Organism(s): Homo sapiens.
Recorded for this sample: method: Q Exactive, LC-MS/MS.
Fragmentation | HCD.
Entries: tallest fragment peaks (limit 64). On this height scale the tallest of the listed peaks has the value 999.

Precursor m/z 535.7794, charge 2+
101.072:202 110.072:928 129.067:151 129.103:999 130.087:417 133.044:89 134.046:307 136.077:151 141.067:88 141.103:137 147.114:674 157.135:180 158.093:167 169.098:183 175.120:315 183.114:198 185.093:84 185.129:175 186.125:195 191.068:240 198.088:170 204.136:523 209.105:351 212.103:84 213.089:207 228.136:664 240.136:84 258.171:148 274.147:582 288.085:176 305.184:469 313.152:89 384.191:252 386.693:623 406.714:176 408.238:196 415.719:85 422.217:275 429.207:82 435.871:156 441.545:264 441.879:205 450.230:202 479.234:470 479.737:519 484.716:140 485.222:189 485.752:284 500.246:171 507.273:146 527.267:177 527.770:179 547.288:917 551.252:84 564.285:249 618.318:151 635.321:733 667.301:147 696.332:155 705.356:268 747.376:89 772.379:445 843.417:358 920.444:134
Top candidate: INAHAC(cam)VTGK
Conf.: 99%
Close rivals: none
Monoisotopic mass: 1069.5339 Da
Precursor mass error: +9.7 ppm
Peak assignments: 147.114 (y1), 204.136 (y2), 305.184 (y3), 564.285 (y5), 635.321 (y6), 772.379 (y7), 386.693 (y7^2), 843.417 (y8), 422.217 (y8^2), 479.234 (y9^2), 228.136 (b2), 507.273 (b5), 667.301 (b6), 129.103 (y1-H2O), 130.087 (y1-NH3), 186.125 (y2-H2O), 527.267 (precursor-NH3^2), 209.105 (AH internal), 110.072 (immonium H), 133.044 (immonium C(cam)), 479.737 (y9^2 iso1), 527.770 (precursor-NH3^2 iso1)